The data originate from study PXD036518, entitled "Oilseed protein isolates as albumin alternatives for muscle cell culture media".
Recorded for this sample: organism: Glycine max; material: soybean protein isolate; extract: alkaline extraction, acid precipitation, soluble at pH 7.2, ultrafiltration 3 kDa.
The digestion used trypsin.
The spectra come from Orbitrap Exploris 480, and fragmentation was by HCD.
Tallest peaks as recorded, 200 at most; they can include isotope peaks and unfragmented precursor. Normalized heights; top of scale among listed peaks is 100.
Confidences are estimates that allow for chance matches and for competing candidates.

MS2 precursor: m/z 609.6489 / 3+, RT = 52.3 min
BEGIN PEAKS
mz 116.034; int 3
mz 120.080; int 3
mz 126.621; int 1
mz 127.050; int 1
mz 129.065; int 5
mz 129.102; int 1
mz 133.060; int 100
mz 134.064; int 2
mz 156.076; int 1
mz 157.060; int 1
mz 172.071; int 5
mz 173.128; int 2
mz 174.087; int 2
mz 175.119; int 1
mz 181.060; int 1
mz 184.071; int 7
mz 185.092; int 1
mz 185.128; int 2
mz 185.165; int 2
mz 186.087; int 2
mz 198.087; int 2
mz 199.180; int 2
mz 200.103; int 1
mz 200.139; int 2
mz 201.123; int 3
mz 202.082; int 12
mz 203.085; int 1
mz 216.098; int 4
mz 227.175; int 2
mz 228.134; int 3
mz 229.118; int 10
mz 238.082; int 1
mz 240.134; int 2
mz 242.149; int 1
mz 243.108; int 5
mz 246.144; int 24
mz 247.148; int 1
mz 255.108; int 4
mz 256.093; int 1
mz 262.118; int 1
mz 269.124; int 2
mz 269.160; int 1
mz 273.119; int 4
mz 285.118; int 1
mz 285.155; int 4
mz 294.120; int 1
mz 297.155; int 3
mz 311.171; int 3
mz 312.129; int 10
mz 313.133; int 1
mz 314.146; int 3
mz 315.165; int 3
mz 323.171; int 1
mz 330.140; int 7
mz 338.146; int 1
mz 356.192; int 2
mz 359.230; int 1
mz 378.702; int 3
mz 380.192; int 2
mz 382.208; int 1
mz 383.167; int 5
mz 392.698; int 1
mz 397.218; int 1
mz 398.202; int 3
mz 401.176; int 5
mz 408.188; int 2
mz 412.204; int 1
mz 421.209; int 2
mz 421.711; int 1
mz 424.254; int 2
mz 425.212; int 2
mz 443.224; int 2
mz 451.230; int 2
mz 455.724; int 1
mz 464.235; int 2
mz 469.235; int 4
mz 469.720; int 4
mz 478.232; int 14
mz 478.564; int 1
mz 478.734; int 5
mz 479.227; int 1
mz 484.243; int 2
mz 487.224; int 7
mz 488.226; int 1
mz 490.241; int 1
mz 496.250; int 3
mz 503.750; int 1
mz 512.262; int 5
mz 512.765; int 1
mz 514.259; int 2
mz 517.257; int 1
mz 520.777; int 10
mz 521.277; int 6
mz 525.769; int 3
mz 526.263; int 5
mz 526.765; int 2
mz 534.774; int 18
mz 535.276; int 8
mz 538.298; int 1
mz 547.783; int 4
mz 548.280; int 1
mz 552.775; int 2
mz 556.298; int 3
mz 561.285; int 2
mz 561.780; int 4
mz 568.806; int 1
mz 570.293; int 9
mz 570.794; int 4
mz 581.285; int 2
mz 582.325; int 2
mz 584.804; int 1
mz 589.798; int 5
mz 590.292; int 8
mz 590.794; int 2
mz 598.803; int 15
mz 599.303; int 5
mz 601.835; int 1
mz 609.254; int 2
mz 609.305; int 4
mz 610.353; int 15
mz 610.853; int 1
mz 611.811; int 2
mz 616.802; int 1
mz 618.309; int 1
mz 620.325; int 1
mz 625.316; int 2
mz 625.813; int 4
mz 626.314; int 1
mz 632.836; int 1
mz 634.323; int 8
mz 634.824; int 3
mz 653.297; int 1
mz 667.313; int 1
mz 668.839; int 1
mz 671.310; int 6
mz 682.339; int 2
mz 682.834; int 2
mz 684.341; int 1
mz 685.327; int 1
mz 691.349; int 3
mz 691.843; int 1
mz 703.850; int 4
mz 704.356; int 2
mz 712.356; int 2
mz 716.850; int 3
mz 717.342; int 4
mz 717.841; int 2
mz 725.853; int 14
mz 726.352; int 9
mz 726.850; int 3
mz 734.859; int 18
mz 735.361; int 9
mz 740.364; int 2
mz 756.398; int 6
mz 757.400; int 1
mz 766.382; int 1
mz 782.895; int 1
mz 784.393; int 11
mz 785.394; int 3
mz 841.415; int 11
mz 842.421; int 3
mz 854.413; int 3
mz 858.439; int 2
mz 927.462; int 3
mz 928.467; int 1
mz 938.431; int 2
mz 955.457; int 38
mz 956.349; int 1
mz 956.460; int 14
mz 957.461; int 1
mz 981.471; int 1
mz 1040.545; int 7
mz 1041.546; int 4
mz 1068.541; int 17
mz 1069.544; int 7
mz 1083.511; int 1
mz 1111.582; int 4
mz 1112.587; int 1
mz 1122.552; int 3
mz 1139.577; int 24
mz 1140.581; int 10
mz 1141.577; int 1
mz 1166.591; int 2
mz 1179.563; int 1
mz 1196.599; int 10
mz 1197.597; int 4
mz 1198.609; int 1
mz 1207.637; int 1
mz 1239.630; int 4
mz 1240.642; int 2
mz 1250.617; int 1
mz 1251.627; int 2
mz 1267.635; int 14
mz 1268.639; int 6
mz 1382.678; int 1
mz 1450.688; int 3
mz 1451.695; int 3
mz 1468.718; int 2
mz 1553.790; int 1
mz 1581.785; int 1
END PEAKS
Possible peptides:
1. TNDRPSIGNLAGANSLLN - 0.99
Modified residues: none | Formula: C75H127N25O28 | Precursor error: -1.8 ppm | Explained intensity: 77%
Assigned peaks: 116.03 -> y1-NH3 | 129.07 -> int AG | 133.06 -> y1 | 134.06 -> y1 M+1 | 172.07 -> int GN | 173.13 -> int SI-CO | 174.09 -> int NS-CO | 184.07 -> int NS-H2O | 185.09 -> int PS | 185.13 -> int LA | 186.09 -> int AN | 198.09 -> b2-H2O | 199.18 -> int LL-CO | 200.10 -> int AGA | 201.12 -> int SI | 202.08 -> int NS | 203.09 -> int NS M+1 | 216.10 -> b2 | 227.18 -> int LL | 228.13 -> y2-H2O | 229.12 -> y2-NH3 | 242.15 -> int LAG | 243.11 -> int GAN | 246.14 -> y2 | 247.15 -> y2 M+1 | 255.11 -> int ANS-H2O | 273.12 -> int ANS | 285.16 -> int IGN | 297.16 -> int NSL-H2O | 314.15 -> int AGAN | 315.17 -> int NSL | 330.14 -> int GANS | 356.19 -> int GNLA | 359.23 -> y3 | 392.70 -> b7(2+) | 412.20 -> b8-H2O(2+) | 421.21 -> b8(2+) | 421.71 -> b8(2+) M+1 | 469.72 -> b9-NH3(2+) | 478.23 -> b9(2+) | 478.73 -> b9(2+) M+1 | 487.22 -> b4 | 488.23 -> b4 M+1 | 525.77 -> b10-H2O(2+) | 526.26 -> b10-NH3(2+) | 526.77 -> b10-NH3(2+) M+1 | 534.77 -> b10(2+) | 535.28 -> b10(2+) M+1 | 561.29 -> b11-H2O(2+) | 561.78 -> b11-NH3(2+) | 570.29 -> b11(2+) | 570.79 -> b11(2+) M+1 | 582.33 -> int PSIGNL | 589.80 -> b12-H2O(2+) | 590.29 -> b12-NH3(2+) | 590.79 -> b12-NH3(2+) M+1 | 598.80 -> b12(2+) | 599.30 -> b12(2+) M+1 | 625.32 -> b13-H2O(2+) | 625.81 -> b13-NH3(2+) | 626.31 -> b13-NH3(2+) M+1 | 634.32 -> b13(2+) | 634.82 -> b13(2+) M+1 | 653.30 -> b6-H2O | 671.31 -> b6 | 682.34 -> b14-H2O(2+) | 682.83 -> b14-H2O(2+) M+1 | 691.35 -> b14(2+) | 725.85 -> b15-H2O(2+) | 726.35 -> b15-H2O(2+) M+1 | 726.85 -> b15-H2O(2+) M+2 | 734.86 -> b15(2+) | 735.36 -> b15(2+) M+1 | 756.40 -> a7 | 757.40 -> a7 M+1 | 766.38 -> b7-H2O | 782.90 -> b16-NH3(2+) | 784.39 -> b7 | 785.39 -> b7 M+1 | 841.42 -> b8 | 842.42 -> b8 M+1 | 927.46 -> a9 | 928.47 -> a9 M+1 | 938.43 -> b9-NH3 | 955.46 -> b9 | 956.46 -> b9 M+1 | 957.46 -> b9 M+2 | 1040.55 -> a10 | 1041.55 -> a10 M+1 | 1068.54 -> b10 | 1069.54 -> b10 M+1 | 1111.58 -> a11 | 1112.59 -> a11 M+1 | 1122.55 -> b11-NH3 | 1139.58 -> b11 | 1140.58 -> b11 M+1 | 1141.58 -> b11 M+2 | 1179.56 -> b12-NH3 | 1196.60 -> b12 | 1197.60 -> b12 M+1 | 1198.61 -> b12 M+2 | 1250.62 -> b13-NH3 | 1251.63 -> b13-NH3 M+1 | 1267.64 -> b13 | 1268.64 -> b13 M+1 | 1450.69 -> b15-H2O | 1451.70 -> b15-NH3 | 1468.72 -> b15 | 1553.79 -> a16 | 1581.79 -> b16